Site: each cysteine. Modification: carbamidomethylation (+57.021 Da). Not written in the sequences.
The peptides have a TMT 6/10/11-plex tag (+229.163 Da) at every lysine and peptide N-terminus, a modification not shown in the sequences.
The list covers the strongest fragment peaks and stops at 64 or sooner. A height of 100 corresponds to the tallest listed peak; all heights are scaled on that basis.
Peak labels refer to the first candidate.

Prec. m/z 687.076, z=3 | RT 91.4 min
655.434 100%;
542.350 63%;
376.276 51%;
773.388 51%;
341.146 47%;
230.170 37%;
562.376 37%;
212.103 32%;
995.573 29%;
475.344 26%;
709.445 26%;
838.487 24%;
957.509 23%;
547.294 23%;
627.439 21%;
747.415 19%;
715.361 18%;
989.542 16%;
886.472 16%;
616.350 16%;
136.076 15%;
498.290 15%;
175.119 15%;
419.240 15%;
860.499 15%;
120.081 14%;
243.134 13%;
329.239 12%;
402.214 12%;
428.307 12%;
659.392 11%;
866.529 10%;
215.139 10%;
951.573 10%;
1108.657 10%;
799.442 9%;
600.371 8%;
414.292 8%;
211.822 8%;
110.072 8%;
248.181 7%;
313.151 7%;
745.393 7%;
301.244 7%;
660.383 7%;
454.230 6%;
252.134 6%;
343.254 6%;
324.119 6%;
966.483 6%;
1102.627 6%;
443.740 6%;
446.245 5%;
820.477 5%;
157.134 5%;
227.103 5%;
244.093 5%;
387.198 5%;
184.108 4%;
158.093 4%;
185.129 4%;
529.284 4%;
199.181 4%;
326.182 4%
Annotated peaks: y1 = 376.276, y2 = 475.344, y3 = 562.376, y4 = 709.445, y5 = 838.487, y6 = 951.573, b1 = 329.239, b2 = 428.307, b3 = 542.350, b4 = 655.434, b6 = 866.529, b7 = 995.573, b8 = 1108.657, y5-H2O = 820.477, a1 = 301.244, a4 = 627.439, internal PN-CO = 184.108, internal PN = 212.103, internal EL-CO = 215.139, internal EL = 243.134, internal NE = 244.093, internal PNE = 341.146, internal IPNE = 454.230, F immonium = 120.081, tag ion = 230.170
Peptide: VVNIPNELIEFSVK
Conf.: 99%
Modified residues: only the fixed ones | Elemental formula: C90[13C]8H161N19[15N]2O26 | Monoisotopic mass: 2058.2131 Da | Bonds covered: 12 of 13 | Order not fixed by the main ion series: P5-N6
Likely interfering peptide: SETPELAIEISLQPFR (3+, m/z 687.05): y1 = 175.119, y3 = 419.240, b2 = 446.245, b3 = 547.294, y5 = 660.383, y6 = 747.415, b5 = 773.388, y7 = 860.499, b6 = 886.472, b7 = 957.509, y8 = 989.542, y9 = 1102.627

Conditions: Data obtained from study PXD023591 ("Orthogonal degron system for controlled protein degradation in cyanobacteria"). The sample originates from Synechococcus elongatus PCC 7942 = FACHB-805. Recorded for this sample: strain: PCC 7942; method: TMT labelling, nanoLC-MS/MS Q Exactive HF-X, HCD DDA; mixed conditions: uninduced, 2 h induced, 4 h induced degron system (3 replicates each). Peptides were produced with trypsin as the protease.